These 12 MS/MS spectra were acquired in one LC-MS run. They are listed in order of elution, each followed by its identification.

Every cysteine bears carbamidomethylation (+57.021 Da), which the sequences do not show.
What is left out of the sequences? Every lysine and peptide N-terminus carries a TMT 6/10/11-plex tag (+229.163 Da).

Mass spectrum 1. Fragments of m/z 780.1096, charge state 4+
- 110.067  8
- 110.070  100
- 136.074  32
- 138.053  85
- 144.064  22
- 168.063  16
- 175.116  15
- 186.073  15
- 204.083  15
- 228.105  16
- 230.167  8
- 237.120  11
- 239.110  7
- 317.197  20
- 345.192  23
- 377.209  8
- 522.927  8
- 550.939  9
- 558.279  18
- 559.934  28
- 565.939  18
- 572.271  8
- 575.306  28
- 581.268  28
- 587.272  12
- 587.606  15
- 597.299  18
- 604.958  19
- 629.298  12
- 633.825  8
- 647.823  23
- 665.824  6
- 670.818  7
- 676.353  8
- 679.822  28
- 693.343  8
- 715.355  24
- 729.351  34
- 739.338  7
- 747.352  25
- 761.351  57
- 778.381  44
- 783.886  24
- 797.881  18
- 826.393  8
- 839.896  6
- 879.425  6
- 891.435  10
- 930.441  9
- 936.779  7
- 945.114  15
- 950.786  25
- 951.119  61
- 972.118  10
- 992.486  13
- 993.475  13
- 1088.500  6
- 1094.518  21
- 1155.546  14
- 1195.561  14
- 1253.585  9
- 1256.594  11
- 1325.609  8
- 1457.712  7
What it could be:
- DM[+15.9949]PTGRQPETYHTYTTNTPTTTR, carrying O-linked sugar of composition HexNAc1 (+203.079 Da) at an undetermined site: 0.90
Peak identities: 110.070 (immonium H), 136.074 (immonium Y), 138.053 (oxonium HexNAc fragment), 144.064 (oxonium HexNAc fragment), 168.063 (oxonium HexNAc-2H2O), 175.116 (y1), 186.073 (oxonium HexNAc-H2O), 204.083 (oxonium HexNAc), 230.167 (whole tag), 239.110 (internal-HT), 317.197 (a1), 345.192 (b1), 377.209 (y3), 558.279 (y5-NH3), 575.306 (y5), 587.272 (b13+++), 587.606 (b13+++ isotope), 629.298 (b9++), 670.818 (b10-H2O++), 676.353 (y6), 679.822 (b10++), 761.351 (b11++), 972.118 (Y0+++), 992.486 (y9), 1155.546 (y10), 1256.594 (y11)

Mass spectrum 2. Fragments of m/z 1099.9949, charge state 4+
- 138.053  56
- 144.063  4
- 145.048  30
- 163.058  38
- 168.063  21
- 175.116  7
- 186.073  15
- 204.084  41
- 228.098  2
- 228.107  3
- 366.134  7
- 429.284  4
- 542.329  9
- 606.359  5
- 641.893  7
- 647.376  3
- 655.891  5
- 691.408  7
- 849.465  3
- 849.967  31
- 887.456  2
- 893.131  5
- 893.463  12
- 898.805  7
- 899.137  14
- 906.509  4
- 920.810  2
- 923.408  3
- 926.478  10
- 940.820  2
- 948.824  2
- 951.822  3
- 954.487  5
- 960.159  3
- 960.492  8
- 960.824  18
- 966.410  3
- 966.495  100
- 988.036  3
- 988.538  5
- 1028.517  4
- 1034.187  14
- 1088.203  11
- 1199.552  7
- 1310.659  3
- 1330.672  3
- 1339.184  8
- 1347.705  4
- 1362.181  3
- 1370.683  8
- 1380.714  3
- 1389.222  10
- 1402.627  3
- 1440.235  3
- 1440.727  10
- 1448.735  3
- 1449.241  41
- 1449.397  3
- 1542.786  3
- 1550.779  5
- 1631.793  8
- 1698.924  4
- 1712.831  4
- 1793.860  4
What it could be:
- KRNPEAGVATTDLYGNCTLR carrying about 1703 Da of N-glycan of unsettled composition: 0.90
Peak identities: 138.053 (oxonium HexNAc fragment), 144.063 (oxonium HexNAc fragment), 168.063 (oxonium HexNAc-2H2O), 175.116 (y1), 186.073 (oxonium HexNAc-H2O), 204.084 (oxonium HexNAc), 366.134 (oxonium HexHexNAc), 429.284 (b3++), 542.329 (b5++), 606.359 (b7++), 647.376 (b8-NH3++), 655.891 (b8++), 691.408 (b9++), 849.967 (b12++), 898.805 (Y0+++), 899.137 (Y0+++ isotope), 906.509 (b13++), 966.495 (Y1+++), 988.036 (b14++), 988.538 (b14++ isotope), 1034.187 (Y2+++), 1088.203 (Y3+++), 1347.705 (Y0++), 1449.241 (Y1++), 1550.779 (Y2++), 1698.924 (b12), 1712.831 (Y4++), 1793.860 (Y5++)

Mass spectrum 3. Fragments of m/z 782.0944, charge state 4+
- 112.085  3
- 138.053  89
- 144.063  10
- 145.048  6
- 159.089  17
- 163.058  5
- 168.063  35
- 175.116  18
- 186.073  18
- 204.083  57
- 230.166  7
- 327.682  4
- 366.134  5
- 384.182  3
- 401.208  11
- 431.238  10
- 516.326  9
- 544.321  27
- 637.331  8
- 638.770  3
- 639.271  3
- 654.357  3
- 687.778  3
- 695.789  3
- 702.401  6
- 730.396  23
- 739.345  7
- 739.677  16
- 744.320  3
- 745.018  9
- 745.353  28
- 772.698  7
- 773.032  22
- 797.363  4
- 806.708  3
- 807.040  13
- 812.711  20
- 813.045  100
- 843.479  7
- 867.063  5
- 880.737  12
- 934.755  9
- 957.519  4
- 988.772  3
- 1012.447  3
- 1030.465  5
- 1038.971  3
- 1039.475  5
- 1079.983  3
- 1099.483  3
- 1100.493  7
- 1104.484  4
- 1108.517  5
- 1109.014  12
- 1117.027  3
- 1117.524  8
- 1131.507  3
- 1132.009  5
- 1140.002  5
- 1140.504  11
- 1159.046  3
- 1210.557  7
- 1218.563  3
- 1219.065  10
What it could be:
- GGSLWLNCSTNCPRPER with an N-glycan of about 892 Da, composition not settled: 0.90
Peak identities: 112.085 (immonium R-NH3), 138.053 (oxonium HexNAc fragment), 144.063 (oxonium HexNAc fragment), 159.089 (immonium W), 168.063 (oxonium HexNAc-2H2O), 175.116 (y1), 186.073 (oxonium HexNAc-H2O), 204.083 (oxonium HexNAc), 230.166 (whole tag), 327.682 (y5++), 366.134 (oxonium HexHexNAc), 384.182 (y3-NH3), 401.208 (y3), 431.238 (b3), 516.326 (a4), 544.321 (b4), 637.331 (y5-NH3), 638.770 (y10++), 639.271 (y10++ isotope), 654.357 (y5), 695.789 (y11++), 702.401 (a5), 730.396 (b5), 745.018 (Y0+++), 797.363 (y6-NH3), 812.711 (Y1+++), 843.479 (b6), 957.519 (b7), 1012.447 (y8-NH3), 1099.483 (y9-NH3), 1117.027 (Y0++), 1218.563 (Y1++)

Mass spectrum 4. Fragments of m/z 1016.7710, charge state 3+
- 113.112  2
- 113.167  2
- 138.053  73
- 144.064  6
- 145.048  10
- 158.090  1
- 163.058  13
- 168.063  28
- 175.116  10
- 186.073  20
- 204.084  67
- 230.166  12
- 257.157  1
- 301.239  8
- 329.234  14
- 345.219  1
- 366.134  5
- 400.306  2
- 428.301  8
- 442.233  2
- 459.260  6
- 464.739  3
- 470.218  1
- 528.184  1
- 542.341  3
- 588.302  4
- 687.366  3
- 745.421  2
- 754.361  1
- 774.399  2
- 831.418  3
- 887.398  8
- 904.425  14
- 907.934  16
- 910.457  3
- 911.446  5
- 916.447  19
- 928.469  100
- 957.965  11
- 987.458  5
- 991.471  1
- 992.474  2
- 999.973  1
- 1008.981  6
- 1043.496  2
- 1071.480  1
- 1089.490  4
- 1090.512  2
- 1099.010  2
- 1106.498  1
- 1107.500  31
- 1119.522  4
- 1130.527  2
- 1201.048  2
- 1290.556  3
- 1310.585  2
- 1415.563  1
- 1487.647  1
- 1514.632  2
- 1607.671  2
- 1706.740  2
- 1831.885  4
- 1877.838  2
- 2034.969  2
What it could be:
- VVNCSDPGSVENAVR plus an N-glycan near 1216 Da; its composition is open: 0.90
Peak identities: 138.053 (oxonium HexNAc fragment), 144.064 (oxonium HexNAc fragment), 158.090 (y1-NH3), 168.063 (oxonium HexNAc-2H2O), 175.116 (y1), 186.073 (oxonium HexNAc-H2O), 204.084 (oxonium HexNAc), 230.166 (whole tag), 257.157 (y2-NH3), 301.239 (a1), 329.234 (b1), 345.219 (y3), 366.134 (oxonium HexHexNAc), 400.306 (a2), 428.301 (b2), 442.233 (y4-NH3), 459.260 (y4), 464.739 (y9++), 470.218 (internal-PGSVE), 528.184 (oxonium Hex2HexNAc), 542.341 (b3), 588.302 (y5), 687.366 (y6), 774.399 (y7), 831.418 (y8), 887.398 (b6-NH3), 904.425 (b6), 910.457 (y9-H2O), 911.446 (y9-NH3), 916.447 (Y0++), 928.469 (y9), 1043.496 (y10), 1119.522 (Y2++), 1130.527 (y11), 1290.556 (y12), 1831.885 (Y0), 2034.969 (Y1)

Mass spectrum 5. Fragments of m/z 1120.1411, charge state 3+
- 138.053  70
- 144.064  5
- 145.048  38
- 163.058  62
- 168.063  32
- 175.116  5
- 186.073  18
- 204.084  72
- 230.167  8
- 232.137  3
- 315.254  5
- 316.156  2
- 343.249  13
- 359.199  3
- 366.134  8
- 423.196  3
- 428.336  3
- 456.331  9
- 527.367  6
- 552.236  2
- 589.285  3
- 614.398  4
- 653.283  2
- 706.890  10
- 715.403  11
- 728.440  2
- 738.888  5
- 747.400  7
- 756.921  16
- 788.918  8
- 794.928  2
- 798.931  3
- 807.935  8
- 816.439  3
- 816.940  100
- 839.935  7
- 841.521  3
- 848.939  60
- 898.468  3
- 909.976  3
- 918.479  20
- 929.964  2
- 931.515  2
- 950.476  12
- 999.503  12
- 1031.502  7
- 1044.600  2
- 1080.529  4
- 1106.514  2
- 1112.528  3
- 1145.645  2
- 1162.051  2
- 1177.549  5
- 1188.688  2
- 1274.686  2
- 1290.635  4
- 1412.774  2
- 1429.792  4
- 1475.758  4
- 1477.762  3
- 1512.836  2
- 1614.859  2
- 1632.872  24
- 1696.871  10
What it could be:
- LIASNITETM[+15.9949]R plus an N-glycan near 1865 Da; its composition is open: 0.90
Peak identities: 138.053 (oxonium HexNAc fragment), 144.064 (oxonium HexNAc fragment), 168.063 (oxonium HexNAc-2H2O), 175.116 (y1), 186.073 (oxonium HexNAc-H2O), 204.084 (oxonium HexNAc), 230.167 (whole tag), 315.254 (a1), 343.249 (b1), 359.199 (y3-CH4SO), 366.134 (oxonium HexHexNAc), 423.196 (y3), 428.336 (a2), 456.331 (b2), 527.367 (b3), 552.236 (y4), 589.285 (y5-CH4SO), 614.398 (b4), 653.283 (y5), 728.440 (b5), 747.400 (Y0++), 841.521 (b6), 848.939 (Y1++), 950.476 (Y2++), 1031.502 (Y3++), 1112.528 (Y4++), 1696.871 (Y1)

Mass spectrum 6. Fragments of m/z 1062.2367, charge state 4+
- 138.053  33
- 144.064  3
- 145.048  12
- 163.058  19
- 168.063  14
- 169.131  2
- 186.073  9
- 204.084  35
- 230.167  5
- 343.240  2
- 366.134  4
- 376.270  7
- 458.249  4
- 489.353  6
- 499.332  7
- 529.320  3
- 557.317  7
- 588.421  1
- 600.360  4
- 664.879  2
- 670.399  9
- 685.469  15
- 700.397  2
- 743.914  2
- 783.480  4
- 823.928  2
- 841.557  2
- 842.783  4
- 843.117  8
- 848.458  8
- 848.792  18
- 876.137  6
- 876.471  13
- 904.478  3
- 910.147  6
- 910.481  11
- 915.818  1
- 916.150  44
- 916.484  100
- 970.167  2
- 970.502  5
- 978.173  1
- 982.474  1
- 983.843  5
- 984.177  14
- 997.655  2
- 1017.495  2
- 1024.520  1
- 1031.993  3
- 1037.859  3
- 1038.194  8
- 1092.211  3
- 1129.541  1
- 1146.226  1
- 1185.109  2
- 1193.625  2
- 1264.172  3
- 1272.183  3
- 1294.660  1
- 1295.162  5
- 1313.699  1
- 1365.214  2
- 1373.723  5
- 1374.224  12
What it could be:
- GGNVLLNCSAESDRGVPVIK with an N-glycan of about 1703 Da, composition not settled: 0.90
Peak identities: 138.053 (oxonium HexNAc fragment), 144.064 (oxonium HexNAc fragment), 168.063 (oxonium HexNAc-2H2O), 186.073 (oxonium HexNAc-H2O), 204.084 (oxonium HexNAc), 230.167 (whole tag), 343.240 (y4++), 366.134 (oxonium HexHexNAc), 376.270 (y1), 458.249 (b3), 489.353 (y2), 499.332 (y7++), 529.320 (a4), 557.317 (b4), 588.421 (y3), 600.360 (y9++), 664.879 (y10++), 670.399 (b5), 685.469 (y4), 700.397 (y11++), 743.914 (y12++), 783.480 (b6), 823.928 (y13++), 841.557 (y6), 848.458 (Y0+++), 848.792 (Y0+++ isotope), 916.150 (Y1+++), 916.484 (Y1+++ isotope), 983.843 (Y2+++), 984.177 (Y2+++ isotope), 997.655 (y7), 1037.859 (Y3+++), 1038.194 (Y3+++ isotope), 1272.183 (Y0++), 1373.723 (Y1++), 1374.224 (Y1++ isotope)

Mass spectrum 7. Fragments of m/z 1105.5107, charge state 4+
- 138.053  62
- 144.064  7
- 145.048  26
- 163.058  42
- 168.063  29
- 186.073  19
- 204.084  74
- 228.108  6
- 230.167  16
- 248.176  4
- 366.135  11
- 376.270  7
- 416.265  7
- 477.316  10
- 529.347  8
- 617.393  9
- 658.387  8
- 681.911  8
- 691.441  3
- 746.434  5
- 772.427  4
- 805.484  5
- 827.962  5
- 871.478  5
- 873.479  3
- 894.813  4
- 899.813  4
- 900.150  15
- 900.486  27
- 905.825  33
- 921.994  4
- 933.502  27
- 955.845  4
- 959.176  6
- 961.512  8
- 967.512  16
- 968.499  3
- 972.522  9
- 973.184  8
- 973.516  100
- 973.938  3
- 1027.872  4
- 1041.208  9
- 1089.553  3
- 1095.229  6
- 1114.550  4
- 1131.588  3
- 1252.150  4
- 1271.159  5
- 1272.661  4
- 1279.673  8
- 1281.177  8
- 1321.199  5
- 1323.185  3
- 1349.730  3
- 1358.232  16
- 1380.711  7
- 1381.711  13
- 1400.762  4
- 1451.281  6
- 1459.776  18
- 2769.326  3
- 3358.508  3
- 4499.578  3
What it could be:
- SVLENTTSYEEAKNTLTK carrying about 1703 Da of N-glycan of unsettled composition, taking the precursor as the M+1 isotope peak: 0.90
Peak identities: 138.053 (oxonium HexNAc fragment), 144.064 (oxonium HexNAc fragment), 168.063 (oxonium HexNAc-2H2O), 186.073 (oxonium HexNAc-H2O), 204.084 (oxonium HexNAc), 230.167 (whole tag), 366.135 (oxonium HexHexNAc), 376.270 (y1), 416.265 (b2), 477.316 (y2), 529.347 (b3), 617.393 (y7++), 658.387 (b4), 681.911 (y8++), 746.434 (y9++), 772.427 (b5), 805.484 (y5), 827.962 (y10++), 871.478 (y11++), 873.479 (b6), 905.825 (Y0+++), 972.522 (y13++), 973.516 (Y1+++), 1041.208 (Y2+++), 1095.229 (Y3+++), 1358.232 (Y0++), 1459.776 (Y1++)

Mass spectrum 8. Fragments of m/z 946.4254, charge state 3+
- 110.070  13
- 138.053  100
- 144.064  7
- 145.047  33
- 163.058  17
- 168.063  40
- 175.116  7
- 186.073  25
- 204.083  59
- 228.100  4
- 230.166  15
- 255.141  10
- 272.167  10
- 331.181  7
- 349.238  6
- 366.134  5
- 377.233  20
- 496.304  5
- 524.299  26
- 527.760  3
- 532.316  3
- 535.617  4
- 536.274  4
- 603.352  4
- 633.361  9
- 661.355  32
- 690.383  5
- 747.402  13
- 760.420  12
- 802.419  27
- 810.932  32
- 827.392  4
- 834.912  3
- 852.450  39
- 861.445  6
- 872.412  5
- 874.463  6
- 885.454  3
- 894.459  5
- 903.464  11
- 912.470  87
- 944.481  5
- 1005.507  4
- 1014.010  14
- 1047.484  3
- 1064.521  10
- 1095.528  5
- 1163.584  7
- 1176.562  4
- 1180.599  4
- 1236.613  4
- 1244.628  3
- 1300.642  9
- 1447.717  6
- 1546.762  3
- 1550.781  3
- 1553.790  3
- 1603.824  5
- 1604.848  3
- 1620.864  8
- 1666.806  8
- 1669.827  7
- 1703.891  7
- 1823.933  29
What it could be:
- FFHVNGSAFLPR carrying about 1216 Da of N-glycan of unsettled composition: 0.90
Peak identities: 110.070 (immonium H), 138.053 (oxonium HexNAc fragment), 144.064 (oxonium HexNAc fragment), 168.063 (oxonium HexNAc-2H2O), 175.116 (y1), 186.073 (oxonium HexNAc-H2O), 204.083 (oxonium HexNAc), 230.166 (whole tag), 255.141 (y2-NH3), 272.167 (y2), 331.181 (b3++), 349.238 (a1), 366.134 (oxonium HexHexNAc), 377.233 (b1), 496.304 (a2), 524.299 (b2), 532.316 (y4), 536.274 (b8-H2O++), 603.352 (y5), 633.361 (a3), 661.355 (b3), 690.383 (y6), 747.402 (y7), 760.420 (b4), 810.932 (Y0++), 861.445 (y8), 874.463 (b5), 912.470 (Y1++), 1014.010 (Y2++), 1236.613 (b9), 1620.864 (Y0), 1823.933 (Y1)

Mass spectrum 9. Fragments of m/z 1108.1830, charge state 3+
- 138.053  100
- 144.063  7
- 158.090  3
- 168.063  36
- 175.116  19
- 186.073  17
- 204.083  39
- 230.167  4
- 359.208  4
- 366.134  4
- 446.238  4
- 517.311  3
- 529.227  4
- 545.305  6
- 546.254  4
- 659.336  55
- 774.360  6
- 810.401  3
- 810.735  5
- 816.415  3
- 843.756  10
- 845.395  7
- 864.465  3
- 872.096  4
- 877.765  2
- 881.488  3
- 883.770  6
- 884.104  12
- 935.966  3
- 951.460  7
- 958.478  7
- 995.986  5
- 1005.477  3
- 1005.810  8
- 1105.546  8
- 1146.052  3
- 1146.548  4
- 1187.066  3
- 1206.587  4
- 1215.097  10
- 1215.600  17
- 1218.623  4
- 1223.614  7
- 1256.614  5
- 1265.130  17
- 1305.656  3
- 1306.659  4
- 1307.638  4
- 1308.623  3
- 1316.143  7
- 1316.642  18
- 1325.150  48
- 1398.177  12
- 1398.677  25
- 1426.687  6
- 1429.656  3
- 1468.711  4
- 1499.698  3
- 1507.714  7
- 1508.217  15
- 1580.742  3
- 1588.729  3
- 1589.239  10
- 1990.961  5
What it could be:
- ESVYRNYSIFLADINQER with an N-glycan of about 876 Da, composition not settled: 0.90
Peak identities: 138.053 (oxonium HexNAc fragment), 144.063 (oxonium HexNAc fragment), 158.090 (y1-NH3), 168.063 (oxonium HexNAc-2H2O), 175.116 (y1), 186.073 (oxonium HexNAc-H2O), 204.083 (oxonium HexNAc), 230.167 (whole tag), 359.208 (b1), 366.134 (oxonium HexHexNAc), 446.238 (b2), 517.311 (a3), 529.227 (y4-NH3), 545.305 (b3), 546.254 (y4), 659.336 (y5), 774.360 (y6), 845.395 (y7), 864.465 (b5), 883.770 (Y1+++), 884.104 (Y1+++ isotope), 951.460 (y15++), 958.478 (y8), 1005.477 (Y3+++), 1005.810 (Y3+++ isotope), 1105.546 (y9), 1223.614 (Y0++), 1305.656 (y11), 1306.659 (y11 isotope), 1325.150 (Y1++), 1398.177 (Y1+Fuc++), 1398.677 (Y1+Fuc++ isotope), 1426.687 (Y2++), 1507.714 (Y3++), 1508.217 (Y3++ isotope)

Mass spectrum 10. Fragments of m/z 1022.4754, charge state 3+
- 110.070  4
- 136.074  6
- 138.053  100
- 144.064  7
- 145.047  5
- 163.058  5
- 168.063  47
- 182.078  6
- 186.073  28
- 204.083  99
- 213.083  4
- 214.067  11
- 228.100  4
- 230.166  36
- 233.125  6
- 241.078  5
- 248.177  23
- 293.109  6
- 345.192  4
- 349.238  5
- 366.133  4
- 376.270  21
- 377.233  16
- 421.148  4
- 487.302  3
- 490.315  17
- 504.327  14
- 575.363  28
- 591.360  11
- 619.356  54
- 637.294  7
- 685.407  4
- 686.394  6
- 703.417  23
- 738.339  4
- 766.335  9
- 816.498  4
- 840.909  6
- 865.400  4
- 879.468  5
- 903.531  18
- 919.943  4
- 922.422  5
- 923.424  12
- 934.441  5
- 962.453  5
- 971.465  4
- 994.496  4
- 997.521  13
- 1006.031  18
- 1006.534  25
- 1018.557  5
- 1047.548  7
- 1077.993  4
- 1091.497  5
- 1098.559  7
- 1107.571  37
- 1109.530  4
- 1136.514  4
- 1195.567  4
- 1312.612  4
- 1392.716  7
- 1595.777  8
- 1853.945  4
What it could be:
- FLEPYNDSIQAQK, glycosylated (about 1054 Da of glycan, composition uncertain): 0.90
Peak identities: 136.074 (immonium Y), 138.053 (oxonium HexNAc fragment), 144.064 (oxonium HexNAc fragment), 168.063 (oxonium HexNAc-2H2O), 186.073 (oxonium HexNAc-H2O), 204.083 (oxonium HexNAc), 230.166 (whole tag), 349.238 (a1), 366.133 (oxonium HexHexNAc), 376.270 (y1), 377.233 (b1), 487.302 (y2-NH3), 490.315 (b2), 504.327 (y2), 575.363 (y3), 591.360 (a3), 619.356 (b3), 685.407 (y4-H2O), 686.394 (y4-NH3), 703.417 (y4), 816.498 (y5), 879.468 (b5), 903.531 (y6), 1006.031 (Y0++), 1006.534 (Y0++ isotope), 1018.557 (y7), 1107.571 (Y1++), 1195.567 (b8), 1392.716 (y10)

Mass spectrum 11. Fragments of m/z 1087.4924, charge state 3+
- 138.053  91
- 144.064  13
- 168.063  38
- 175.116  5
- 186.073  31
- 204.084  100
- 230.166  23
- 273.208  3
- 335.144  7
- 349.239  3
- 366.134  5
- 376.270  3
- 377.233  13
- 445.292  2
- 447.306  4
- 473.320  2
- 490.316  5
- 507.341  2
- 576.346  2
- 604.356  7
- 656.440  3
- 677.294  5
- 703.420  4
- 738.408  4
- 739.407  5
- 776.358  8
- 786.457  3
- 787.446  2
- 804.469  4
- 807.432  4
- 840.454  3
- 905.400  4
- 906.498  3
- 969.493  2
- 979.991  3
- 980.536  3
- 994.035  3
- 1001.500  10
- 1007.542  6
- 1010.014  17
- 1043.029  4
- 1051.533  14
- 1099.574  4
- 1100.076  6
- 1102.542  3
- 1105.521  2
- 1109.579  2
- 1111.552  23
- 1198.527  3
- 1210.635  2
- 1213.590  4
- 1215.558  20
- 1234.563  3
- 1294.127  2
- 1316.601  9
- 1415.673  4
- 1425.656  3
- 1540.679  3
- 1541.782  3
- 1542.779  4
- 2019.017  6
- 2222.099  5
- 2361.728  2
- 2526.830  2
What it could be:
- FLNVTPNVEVNVECR, glycosylated (about 1241 Da of glycan, composition uncertain): 0.90
Peak identities: 138.053 (oxonium HexNAc fragment), 144.064 (oxonium HexNAc fragment), 168.063 (oxonium HexNAc-2H2O), 175.116 (y1), 186.073 (oxonium HexNAc-H2O), 204.084 (oxonium HexNAc), 230.166 (whole tag), 335.144 (y2), 349.239 (a1), 366.134 (oxonium HexHexNAc), 377.233 (b1), 490.316 (b2), 604.356 (b3), 677.294 (y5), 703.420 (b4), 776.358 (y6), 786.457 (b5-H2O), 787.446 (b5-NH3), 804.469 (b5), 905.400 (y7), 1010.014 (Y0++), 1111.552 (Y1++), 1215.558 (y10), 1294.127 (Y3++), 1316.601 (y11), 1415.673 (y12), 2019.017 (Y0), 2222.099 (Y1)

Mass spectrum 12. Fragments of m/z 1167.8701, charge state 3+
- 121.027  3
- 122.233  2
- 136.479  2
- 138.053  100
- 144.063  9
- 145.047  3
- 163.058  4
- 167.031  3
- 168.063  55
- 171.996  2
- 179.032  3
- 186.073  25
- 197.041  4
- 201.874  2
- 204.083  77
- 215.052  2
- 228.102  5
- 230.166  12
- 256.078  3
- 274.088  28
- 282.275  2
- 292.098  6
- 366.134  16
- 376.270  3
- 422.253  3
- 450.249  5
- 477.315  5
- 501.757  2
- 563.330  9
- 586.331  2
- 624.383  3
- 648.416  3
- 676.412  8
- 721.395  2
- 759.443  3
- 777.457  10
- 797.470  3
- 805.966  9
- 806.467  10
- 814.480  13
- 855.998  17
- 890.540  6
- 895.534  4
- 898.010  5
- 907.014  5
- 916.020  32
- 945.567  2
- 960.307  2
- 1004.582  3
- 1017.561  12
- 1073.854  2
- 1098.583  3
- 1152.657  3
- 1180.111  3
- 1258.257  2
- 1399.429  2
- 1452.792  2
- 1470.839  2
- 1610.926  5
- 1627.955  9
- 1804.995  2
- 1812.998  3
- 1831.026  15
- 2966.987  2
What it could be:
- GYLLTLNFTK carrying about 1874 Da of N-glycan of unsettled composition: 0.90
Peak identities: 138.053 (oxonium HexNAc fragment), 144.063 (oxonium HexNAc fragment), 168.063 (oxonium HexNAc-2H2O), 186.073 (oxonium HexNAc-H2O), 204.083 (oxonium HexNAc), 230.166 (whole tag), 366.134 (oxonium HexHexNAc), 376.270 (y1), 422.253 (a2), 450.249 (b2), 477.315 (y2), 563.330 (b3), 624.383 (y3), 648.416 (a4), 676.412 (b4), 721.395 (y4-NH3), 777.457 (b5), 814.480 (Y0++), 890.540 (b6), 916.020 (Y1++), 1004.582 (b7), 1017.561 (Y2++), 1098.583 (Y3++), 1627.955 (Y0), 1831.026 (Y1)

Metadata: Sample: Mus musculus. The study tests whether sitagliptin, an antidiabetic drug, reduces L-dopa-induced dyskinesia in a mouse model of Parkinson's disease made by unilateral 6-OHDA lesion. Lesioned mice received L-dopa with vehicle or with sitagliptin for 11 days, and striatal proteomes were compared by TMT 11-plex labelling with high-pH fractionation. The sample: run type: fraction series; material: striatum; mixed conditions: vehicle + L-dopa and sitagliptin + L-dopa; fraction: fraction 01. Enzyme used for proteolysis: trypsin. Instrument used: Orbitrap Exploris 240. Fragmentation used: HCD.